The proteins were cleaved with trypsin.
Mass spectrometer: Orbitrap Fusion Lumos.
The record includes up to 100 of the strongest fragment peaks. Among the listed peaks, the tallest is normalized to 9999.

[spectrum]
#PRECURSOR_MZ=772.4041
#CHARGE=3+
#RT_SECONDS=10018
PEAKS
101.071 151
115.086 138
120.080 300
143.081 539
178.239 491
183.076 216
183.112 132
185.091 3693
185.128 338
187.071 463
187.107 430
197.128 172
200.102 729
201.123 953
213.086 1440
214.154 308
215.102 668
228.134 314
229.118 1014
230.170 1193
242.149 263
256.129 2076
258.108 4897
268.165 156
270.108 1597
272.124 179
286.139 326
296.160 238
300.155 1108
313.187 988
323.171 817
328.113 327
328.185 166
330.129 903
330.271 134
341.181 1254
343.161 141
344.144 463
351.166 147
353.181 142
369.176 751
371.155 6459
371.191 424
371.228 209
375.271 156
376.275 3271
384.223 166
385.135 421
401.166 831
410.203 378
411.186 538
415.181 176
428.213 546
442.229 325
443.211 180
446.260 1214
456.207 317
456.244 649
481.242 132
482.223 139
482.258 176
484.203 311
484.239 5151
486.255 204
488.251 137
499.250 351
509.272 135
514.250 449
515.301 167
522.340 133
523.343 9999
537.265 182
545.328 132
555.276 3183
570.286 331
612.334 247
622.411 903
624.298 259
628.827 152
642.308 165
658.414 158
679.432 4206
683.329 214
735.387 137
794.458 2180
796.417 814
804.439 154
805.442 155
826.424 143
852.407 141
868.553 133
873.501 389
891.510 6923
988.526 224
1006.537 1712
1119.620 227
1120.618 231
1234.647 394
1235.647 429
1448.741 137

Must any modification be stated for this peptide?
Yes, namely acetylation on the N-terminus and a TMT 6/10/11-plex tag on K20.

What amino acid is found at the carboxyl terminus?
Lysine (K)

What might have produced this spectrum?
[+42.0106]-AAADLAQIADVDIDPDGVFK[+229.1629]
Match confidence: firm

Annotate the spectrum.
376.275 is y1, 523.343 is y2, 622.411 is y3, 679.432 is y4, 794.458 is y5, 891.510 is y6, 446.260 is y6^2+, 1006.537 is y7, 1119.620 is y8, 1234.647 is y9, 1448.741 is y11, 185.091 is b2, 256.129 is b3, 371.155 is b4, 484.239 is b5, 555.276 is b6, 683.329 is b7, 796.417 is b8, 873.501 is y6-H2O, 988.526 is y7-H2O, 537.265 is b6-H2O, 228.134 is a3, 343.161 is a4, 456.244 is a5, 115.086 is int(AA-CO), 143.081 is int(AA), 185.128 is int(LA), 187.071 is int(AD), 187.107 is int(DV-CO), 200.102 is int(AQ), 201.123 is int(DL-CO), 213.086 is int(DP), 214.154 is int(QI-CO), 215.102 is int(DV), 229.118 is int(DL), 242.149 is int(QI), 258.108 is int(AAD), 270.108 is int(PDG), 272.124 is int(DGV), 286.139 is int(ADV), 300.155 is int(ADL), 313.187 is int(LAQ), 328.113 is int(DPD), 328.185 is int(VDI), 330.129 is int(DVD), 344.144 is int(DID), 369.176 is int(PDGV), 371.191 is int(AADL), 384.223 is int(AQIA), 385.135 is int(DPDG), 401.166 is int(ADVD), 428.213 is int(DLAQ), 443.211 is int(DVDI), 101.071 is imm. Q, 120.080 is imm. F, 230.170 is whole tag, 1120.618 is y8 iso1, 1235.647 is y9 iso1